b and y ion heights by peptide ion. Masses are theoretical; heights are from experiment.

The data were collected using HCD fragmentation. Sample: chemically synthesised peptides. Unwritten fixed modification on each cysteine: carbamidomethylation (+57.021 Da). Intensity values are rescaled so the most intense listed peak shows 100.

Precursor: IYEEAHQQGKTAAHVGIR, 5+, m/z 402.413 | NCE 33
175.119   58 <y1> / 277.155   3 <b2> / 288.203   8 <y2> / 291.180   50 <y5^2+> / 326.698   14 <y6^2+> /
345.224   100 <y3> / 362.217   11 <y7^2+> / 412.741   25 <y8^2+> / 444.293   100 <y4> / 468.260   43 <y13^3+> /
476.788   4 <y9^2+> / 491.939   18 <y14^3+> / 505.299   12 <y10^2+> / 534.953   17 <y15^3+> / 569.328   5 <y11^2+> /
577.968   16 <y16^3+> / 581.352   50 <y5> / 633.357   12 <y12^2+> / 652.389   42 <y6> / 701.887   9 <y13^2+> /
723.426   35 <y7> / 737.405   7 <y14^2+> / 824.474   37 <y8> / 832.413   3 <b15^2+> / 1009.590   9 <y10>

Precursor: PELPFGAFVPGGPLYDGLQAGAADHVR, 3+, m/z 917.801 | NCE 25
175.119   5 <y1> / 227.103   50 <b2> / 274.187   3 <y2> / 334.677   1 <y6^2+> / 340.187   65 <b3> /
363.188   2 <y7^2+> / 398.707   3 <y8^2+> / 411.246   8 <y3> / 437.239   3 <b4> / 462.736   5 <y9^2+> /
519.278   2 <y10^2+> / 526.273   5 <y4> / 547.789   8 <y11^2+> / 584.308   6 <b5> / 597.310   7 <y5> /
605.302   3 <y12^2+> / 641.329   4 <b6> / 668.347   4 <y6> / 686.834   4 <y13^2+> / 712.366   12 <b7> /
725.369   23 <y7> / 791.902   6 <y15^2+> / 796.406   20 <y8> / 820.413   3 <y16^2+> / 848.924   2 <y17^2+> /
859.435   14 <b8> / 897.450   100 <y18^2+> / 924.465   16 <y9> / 946.984   12 <y19^2+> / 958.503   43 <b9> /
1020.518   9 <y20^2+> / 1037.549   1 <y10> / 1055.556   1 <b10> / 1056.037   3 <y21^2+> / 1084.548   6 <y22^2+> /
1094.570   7 <y11> / 1112.578   1 <b11> / 1158.082   3 <y23^2+> / 1169.599   3 <b12> / 1206.608   35 <y24^2+> /
1209.597   5 <y12> / 1263.150   3 <y25^2+> / 1289.142   1 <b26^2+> / 1372.660   2 <y13> / 1379.736   2 <b14> /
1485.745   1 <y14> / 1542.799   1 <b15> / 1582.797   1 <y15> / 1657.826   1 <b16> / 1714.848   1 <b17> /
1793.893   3 <y18> / 1827.932   1 <b18>

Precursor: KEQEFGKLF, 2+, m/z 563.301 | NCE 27
166.086   74 <y1> / 279.170   49 <y2> / 424.219   15 <b7^2+> / 464.287   11 <y4> / 480.761   100 <b8^2+> /
515.246   11 <b4> / 611.355   20 <y5> / 662.314   14 <b5> / 719.336   26 <b6> / 847.431   90 <b7> /
868.456   34 <y7> / 960.515   14 <b8> / 997.499   31 <y8>

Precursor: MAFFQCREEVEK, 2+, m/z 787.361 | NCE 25
147.113   63 <y1> / 203.085   42 <b2> / 276.155   68 <y2> / 350.153   44 <b3> / 375.224   50 <y3> /
497.222   15 <b4> / 504.266   20 <y4> / 539.253   6 <y8^2+> / 600.252   35 <b9^2+> / 612.788   38 <y9^2+> /
625.280   8 <b5> / 633.309   6 <y5> / 649.786   22 <b10^2+> / 686.322   98 <y10^2+> / 714.308   27 <b11^2+> /
721.840   38 <y11^2+> / 789.410   14 <y6> / 949.441   34 <y7> / 1070.455   15 <b8> / 1077.499   44 <y8> /
1199.497   64 <b9> / 1224.568   28 <y9> / 1298.566   100 <b10> / 1371.636   15 <y10> / 1427.608   94 <b11> /
1442.673   7 <y11>

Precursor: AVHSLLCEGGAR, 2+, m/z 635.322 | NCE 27
171.113   6 <b2> / 175.119   5 <y1> / 308.172   26 <b3> / 360.199   6 <y4> / 395.204   8 <b4> /
508.288   5 <b5> / 550.269   100 <y10^2+> / 599.803   6 <y11^2+> / 621.372   7 <b6> / 649.272   15 <y6> /
762.356   26 <y7> / 875.440   14 <y8> / 962.472   42 <y9> / 1099.531   5 <y10>

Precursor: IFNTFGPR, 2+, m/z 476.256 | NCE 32
175.119   7 <y1> / 261.160   14 <b2> / 272.172   3 <y2> / 329.193   13 <y3> / 375.203   2 <b3> /
476.262   28 <y4> / 577.309   22 <y5> / 691.352   100 <y6> / 838.421   44 <y7>

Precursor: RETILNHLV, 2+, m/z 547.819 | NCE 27
118.086   1 <y1> / 231.170   6 <y2> / 364.208   1 <b6^2+> / 368.229   5 <y3> / 432.738   100 <b7^2+> /
482.272   2 <y4> / 489.280   53 <b8^2+> / 500.283   1 <b4> / 595.356   1 <y5> / 613.367   4 <b5> /
727.410   38 <b6> / 864.469   19 <b7>

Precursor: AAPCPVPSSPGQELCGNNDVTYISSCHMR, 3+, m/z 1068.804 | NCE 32
175.119   22 <y1> / 306.159   12 <y2> / 443.218   12 <y3> / 596.286   21 <b6> / 603.249   13 <y4> /
690.281   10 <y5> / 777.313   100 <y6> / 890.397   40 <y7> / 1053.460   44 <y8> / 1154.508   74 <y9> /
1169.504   38 <y20^2+> / 1253.577   15 <y10> / 1305.062   77 <y23^2+> / 1368.604   12 <y11> / 1403.123   13 <y25^2+> /
1653.711   12 <y14>

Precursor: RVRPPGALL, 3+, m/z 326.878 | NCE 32
132.102   75 <y1> / 245.186   4 <y2> / 255.169   3 <b4^2+> / 256.177   5 <b2> / 303.695   3 <b5^2+> /
332.206   79 <b6^2+> / 367.725   100 <b7^2+> / 412.278   7 <b3> / 424.267   10 <b8^2+> / 663.405   16 <b6> /
734.442   21 <b7>

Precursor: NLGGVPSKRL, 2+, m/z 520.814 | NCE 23
132.102   14 <y1> / 228.134   36 <b2> / 285.156   5 <b3> / 300.695   2 <y5^2+> / 342.177   17 <b4> /
378.740   2 <y7^2+> / 407.251   42 <y8^2+> / 441.246   26 <b5> / 463.793   17 <y9^2+> / 600.383   100 <y5> /
699.451   6 <y6> / 756.473   16 <y7> / 813.494   89 <y8>

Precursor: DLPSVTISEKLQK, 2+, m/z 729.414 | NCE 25
147.113   3 <y1> / 229.118   3 <b2> / 275.171   1 <y2> / 326.171   1 <b3> / 388.255   1 <y3> /
413.203   1 <b4> / 473.782   1 <y8^2+> / 512.271   1 <b5> / 516.350   2 <y4> / 523.316   1 <y9^2+> /
566.832   1 <y10^2+> / 613.319   2 <b6> / 615.359   100 <y11^2+> / 645.393   1 <y5> / 671.901   5 <y12^2+> /
726.403   1 <b7> / 732.425   7 <y6> / 813.435   1 <b8> / 845.509   4 <y7> / 942.478   1 <b9> /
946.557   12 <y8> / 1045.625   2 <y9> / 1070.573   1 <b10> / 1132.657   2 <y10> / 1183.657   1 <b11> /
1229.710   4 <y11> / 1311.715   1 <b12>

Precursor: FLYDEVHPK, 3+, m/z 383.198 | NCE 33
147.113   23 <y1> / 191.116   3 <y3^2+> / 240.650   1 <y4^2+> / 244.166   100 <y2> / 261.160   12 <b2> /
362.685   1 <y6^2+> / 381.224   40 <y3> / 444.217   2 <y7^2+> / 480.293   20 <y4> / 609.336   32 <y5> /
724.362   82 <y6> / 887.426   17 <y7>

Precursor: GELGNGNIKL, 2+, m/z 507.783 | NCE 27
132.102   12 <y1> / 187.071   47 <b2> / 260.197   30 <y2> / 300.155   8 <b3> / 329.698   1 <y6^2+> /
357.177   3 <b4> / 373.281   3 <y3> / 414.751   29 <y8^2+> / 442.235   1 <b9^2+> / 471.220   1 <b5> /
487.324   3 <y4> / 544.345   14 <y5> / 658.388   20 <y6> / 715.410   100 <y7> / 828.494   54 <y8>